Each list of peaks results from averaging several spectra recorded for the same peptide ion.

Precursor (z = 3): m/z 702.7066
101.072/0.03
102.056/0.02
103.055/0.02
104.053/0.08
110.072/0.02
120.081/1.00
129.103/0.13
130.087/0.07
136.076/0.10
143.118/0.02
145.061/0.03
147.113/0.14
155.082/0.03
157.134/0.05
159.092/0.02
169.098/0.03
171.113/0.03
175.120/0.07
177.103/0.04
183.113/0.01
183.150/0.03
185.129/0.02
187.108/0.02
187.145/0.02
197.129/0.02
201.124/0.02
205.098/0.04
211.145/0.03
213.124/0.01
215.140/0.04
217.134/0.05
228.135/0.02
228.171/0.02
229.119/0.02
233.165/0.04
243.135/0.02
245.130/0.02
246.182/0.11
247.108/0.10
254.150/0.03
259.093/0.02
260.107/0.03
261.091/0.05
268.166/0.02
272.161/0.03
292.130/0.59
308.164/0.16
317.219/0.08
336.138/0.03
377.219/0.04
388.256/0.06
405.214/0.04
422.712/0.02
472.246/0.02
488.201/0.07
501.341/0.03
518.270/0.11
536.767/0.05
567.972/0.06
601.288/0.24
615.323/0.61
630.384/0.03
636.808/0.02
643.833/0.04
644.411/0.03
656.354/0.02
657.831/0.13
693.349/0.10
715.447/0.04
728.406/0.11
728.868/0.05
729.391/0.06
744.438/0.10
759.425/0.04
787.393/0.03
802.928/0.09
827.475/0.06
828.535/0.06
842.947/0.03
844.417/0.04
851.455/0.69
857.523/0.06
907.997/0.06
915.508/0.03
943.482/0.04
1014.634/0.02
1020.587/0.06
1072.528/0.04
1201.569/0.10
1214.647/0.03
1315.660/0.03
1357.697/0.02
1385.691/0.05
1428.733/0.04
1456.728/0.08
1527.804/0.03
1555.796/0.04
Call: SGFLPFSRPAMGVEELAAVK
Certainty: 0.99
Calculated monoisotopic mass: 2105.0979 Da | Intensity explained: 54% | Backbone bonds with an ion: 14 of 19 | Residues the ladder does not order: S1-G2, S7-R8, P9-M11, G12-V13
Identified fragments: E immonium 102.056, M immonium 104.053, F immonium 120.081, y1-18 129.103, y1-17 130.087, int. AV-28 143.118, b2 145.061, y1 147.113, int. LA-28 157.134, int. PA 169.098, int. AV 171.113, int. GF-28 177.103, int. LP-28 183.150, int. LA 185.129, int. VE-28 201.124, int. GF 205.098, int. LP 211.145, int. EL-28 215.140, int. PF-28 217.134, y2-18 228.171, int. VE 229.119, int. EL 243.135, int. PF 245.130, y2 246.182, int. EE 259.093, int. AMG 260.107, b3 292.130, y3 317.219, a4 377.219, y4 388.256, b4 405.214, y5 501.341, y6 630.384, int. PFSRPA 656.354, y14^2+ 729.391, y7 759.425, y15^2+ 802.928, y16-17^2+ 842.947, y16^2+ 851.455, y17^2+ 907.997, y9 915.508, y12 1214.647

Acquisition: Sample from Escherichia coli. Fragmented by HCD.